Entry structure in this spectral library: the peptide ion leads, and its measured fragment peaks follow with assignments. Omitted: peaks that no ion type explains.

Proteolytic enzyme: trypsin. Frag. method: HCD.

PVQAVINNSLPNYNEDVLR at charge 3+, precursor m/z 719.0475
101.071 : 31% Q immonium;
102.055 : 17% E immonium;
136.076 : 100% Y immonium;
169.134 : 17% a2;
175.119 : 42% y1;
197.129 : 14% b2;
325.188 : 11% b3;
396.225 : 20% b4;
495.293 : 21% b5;
560.278 : 12% y9(2+);
608.377 : 11% b6;
908.454 : 11% y7;
1022.496 : 12% y8;
1119.547 : 67% y9
Estimated confidence: firm

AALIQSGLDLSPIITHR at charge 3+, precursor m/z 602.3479
101.071 : 13% Q immonium;
110.071 : 20% H immonium;
115.086 : 16% a2;
143.081 : 14% b2;
175.119 : 23% y1;
256.166 : 41% b3;
273.119 : 8% internal QSG;
286.140 : 11% internal GLD;
312.178 : 8% y2;
368.728 : 16% y6(2+);
369.249 : 7% b4;
373.172 : 10% internal SGLD;
413.225 : 24% y3;
526.310 : 27% y4;
709.893 : 18% y13-18(2+);
736.446 : 100% y6;
823.480 : 44% y7;
936.565 : 27% y8;
1051.592 : 17% y9;
1221.694 : 10% y11;
1308.722 : 11% y12
Estimated confidence: firm

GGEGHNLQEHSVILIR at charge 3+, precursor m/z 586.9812
102.055 : 57% E immonium;
110.071 : 100% H immonium;
115.050 : 13% b2;
175.119 : 31% y1;
283.104 : 22% b4-18;
301.114 : 17% b4;
401.287 : 14% y3;
410.178 : 14% a5;
419.270 : 14% y7(2+);
438.174 : 12% b5;
514.371 : 31% y4;
530.234 : 15% b10(2+);
580.977 : 18% p-18(3+);
613.439 : 34% y5;
652.382 : 11% y11-18(2+);
661.386 : 12% y11(2+);
665.300 : 14% b7;
700.472 : 91% y6;
793.361 : 12% b8;
837.532 : 24% y7;
922.401 : 19% b9;
966.574 : 14% y8;
1094.635 : 11% y9
Estimated confidence: firm